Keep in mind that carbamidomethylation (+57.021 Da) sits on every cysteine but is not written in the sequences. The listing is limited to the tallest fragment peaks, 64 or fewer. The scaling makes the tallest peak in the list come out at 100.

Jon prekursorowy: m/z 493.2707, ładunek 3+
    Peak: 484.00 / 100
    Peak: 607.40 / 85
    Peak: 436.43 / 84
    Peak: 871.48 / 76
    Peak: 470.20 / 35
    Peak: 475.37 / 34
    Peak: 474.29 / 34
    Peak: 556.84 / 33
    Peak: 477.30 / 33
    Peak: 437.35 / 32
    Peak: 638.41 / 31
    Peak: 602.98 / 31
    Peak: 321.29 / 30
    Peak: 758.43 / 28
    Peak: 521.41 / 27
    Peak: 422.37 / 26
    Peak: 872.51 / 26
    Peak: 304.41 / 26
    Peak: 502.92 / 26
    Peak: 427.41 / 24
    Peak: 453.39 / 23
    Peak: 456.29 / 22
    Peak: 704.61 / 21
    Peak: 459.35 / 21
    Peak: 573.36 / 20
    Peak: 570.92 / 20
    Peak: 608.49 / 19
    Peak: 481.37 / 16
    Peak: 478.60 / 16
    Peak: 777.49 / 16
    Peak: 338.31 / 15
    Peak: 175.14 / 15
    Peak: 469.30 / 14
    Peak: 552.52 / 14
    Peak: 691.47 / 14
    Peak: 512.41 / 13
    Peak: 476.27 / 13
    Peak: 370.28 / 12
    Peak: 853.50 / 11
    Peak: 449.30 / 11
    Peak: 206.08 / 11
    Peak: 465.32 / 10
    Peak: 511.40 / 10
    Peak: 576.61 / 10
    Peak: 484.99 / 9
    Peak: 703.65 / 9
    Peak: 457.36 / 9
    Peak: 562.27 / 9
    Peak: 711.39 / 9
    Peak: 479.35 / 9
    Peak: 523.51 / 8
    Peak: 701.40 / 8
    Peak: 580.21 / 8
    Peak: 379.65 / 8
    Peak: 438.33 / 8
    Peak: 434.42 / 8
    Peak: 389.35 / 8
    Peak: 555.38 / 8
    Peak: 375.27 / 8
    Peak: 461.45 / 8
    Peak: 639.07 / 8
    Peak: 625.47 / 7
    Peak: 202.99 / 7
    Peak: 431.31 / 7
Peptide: DSATVVQGILGVYR
Confidence: 99%
Explained intensity: 67%
Bond coverage: 11 of 13
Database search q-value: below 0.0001
Observed mass: 1476.790 Da
Residues whose order the peaks leave open: D1-S2, L10-G11
Interpreted peaks:
y1: 175.14
y2: 338.31
y3: 437.35
y5: 607.40
y5(2+): 304.41
y7: 777.49
y7(2+): 389.35
y8(2+): 453.39
y9(2+): 502.92
y10(2+): 552.52
y11(2+): 602.98
y12(2+): 638.41
b2: 202.99
b4: 375.27
b5: 474.29
b6: 573.36
b7: 701.40
b8: 758.43
b8(2+): 379.65
b9: 871.48
b9(2+): 436.43
b11(2+): 521.41
b12(2+): 570.92
y4-NH3: 477.30
b5-H2O: 456.29
b6-H2O: 555.38
b9-H2O: 853.50
b9-H2O(2+): 427.41
b10-H2O(2+): 484.00
y3 M+1: 438.33
b5-H2O M+1: 457.36
y5 M+1: 608.49
b9 M+1: 872.51

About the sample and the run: Species: Magallana gigas. The sample: material: gill mitochondria; extract: phosphoprotein-enriched mitochondrial proteins. Peptides were generated by digestion with trypsin. Fragment m/z values are accurate only to about 0.5.